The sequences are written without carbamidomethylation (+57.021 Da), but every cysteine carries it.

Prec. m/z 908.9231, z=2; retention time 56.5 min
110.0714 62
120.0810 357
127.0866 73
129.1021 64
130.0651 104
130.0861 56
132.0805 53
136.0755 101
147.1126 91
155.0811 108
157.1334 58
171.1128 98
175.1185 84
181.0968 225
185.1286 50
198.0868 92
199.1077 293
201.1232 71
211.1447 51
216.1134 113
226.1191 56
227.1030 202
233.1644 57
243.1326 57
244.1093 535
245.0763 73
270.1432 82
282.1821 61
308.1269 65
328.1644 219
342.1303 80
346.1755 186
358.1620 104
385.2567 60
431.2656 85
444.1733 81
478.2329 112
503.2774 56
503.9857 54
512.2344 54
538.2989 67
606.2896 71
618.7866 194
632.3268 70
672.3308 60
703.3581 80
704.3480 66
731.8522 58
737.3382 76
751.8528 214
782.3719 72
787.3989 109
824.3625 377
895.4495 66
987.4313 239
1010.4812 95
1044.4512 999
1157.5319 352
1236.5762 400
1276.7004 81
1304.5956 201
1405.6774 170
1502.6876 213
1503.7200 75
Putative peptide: GWAPTFLGYSMQ[+0.9840]GLCK (0.99)
Molecular formula: C83H121N19O23S2; Calculated mass: 1815.8324 Da; Share of listed intensity explained: 58%; Bonds covered: 10 of 15; Protein match: Solute carrier family 25 member 3 (SLC25A3, Q00325); Position in protein: 122-137; Protein's organism: Homo sapiens; Neutral mass: 1815.832 Da; Residues whose order the peaks leave open: G1-W2, P4-T5, Q12-C15
Matched peaks: y1 at 147.1126, y5 at 606.2896, y6 at 737.3382, y7 at 824.3625, y8 at 987.4313, y9 at 1044.4512, y10 at 1157.5319, y11 at 1304.5956, y13 at 1502.6876, y13^2 at 751.8528, b2 at 244.1093, y1-H2O at 129.1021, y1-NH3 at 130.0861, a2 at 216.1134, internal LG at 171.1128, internal PT-H2O at 181.0968, internal PT at 199.1077, internal APT at 270.1432, internal PTF-H2O at 328.1644, internal PTF at 346.1755, imm. F at 120.0810, imm. Y at 136.0755

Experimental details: The sample comes from Homo sapiens. Enzymatic digestion was performed using trypsin. Dissociation method: HCD.